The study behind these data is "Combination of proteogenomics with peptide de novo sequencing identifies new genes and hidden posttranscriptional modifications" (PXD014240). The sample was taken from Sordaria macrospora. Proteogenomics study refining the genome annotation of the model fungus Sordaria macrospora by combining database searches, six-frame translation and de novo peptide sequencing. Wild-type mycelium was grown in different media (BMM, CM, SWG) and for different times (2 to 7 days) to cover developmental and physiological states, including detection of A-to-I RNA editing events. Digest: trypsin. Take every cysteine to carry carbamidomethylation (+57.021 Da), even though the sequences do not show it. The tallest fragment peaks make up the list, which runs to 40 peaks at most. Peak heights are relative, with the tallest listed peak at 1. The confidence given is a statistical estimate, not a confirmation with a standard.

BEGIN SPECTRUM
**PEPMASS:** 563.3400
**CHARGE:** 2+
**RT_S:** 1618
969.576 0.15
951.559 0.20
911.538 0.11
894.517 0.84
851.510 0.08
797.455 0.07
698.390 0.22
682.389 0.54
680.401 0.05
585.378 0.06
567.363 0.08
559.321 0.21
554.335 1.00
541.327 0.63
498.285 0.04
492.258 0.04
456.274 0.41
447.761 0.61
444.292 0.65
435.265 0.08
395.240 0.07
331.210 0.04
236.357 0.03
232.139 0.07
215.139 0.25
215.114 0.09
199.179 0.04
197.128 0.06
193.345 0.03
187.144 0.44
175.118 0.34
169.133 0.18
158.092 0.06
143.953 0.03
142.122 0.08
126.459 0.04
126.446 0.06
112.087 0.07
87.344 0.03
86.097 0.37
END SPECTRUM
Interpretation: LTPVRDIVGR
Confidence: 0.99
Modified residues: none
Matched intensity: 80%
Cleavages seen: 6 of 9
Source protein: FAD dependent oxidoreductase domain-containing protein (SMACR_02862, A0A8S8ZS38)
Neutral mass: 1124.665 Da
Residues the ladder does not order: L1-T2, P3-R5
Explained peaks: L/I immonium (86.097) | R-NH3 immonium (112.087) | y1-NH3 (158.092) | y1 (175.118) | a2 (187.144) | b2-H2O (197.128) | y2-NH3 (215.114) | b2 (215.139) | y2 (232.139) | y3 (331.210) | y4 (444.292) | y8-NH3++ (447.761) | y8++ (456.274) | y9-NH3++ (498.285) | prec-H2O++ (554.335) | y5 (559.321) | b5 (567.363) | b6 (682.389) | y6-NH3 (698.390) | y7-NH3 (797.455) | y8-NH3 (894.517) | y8 (911.538) | b9 (951.559)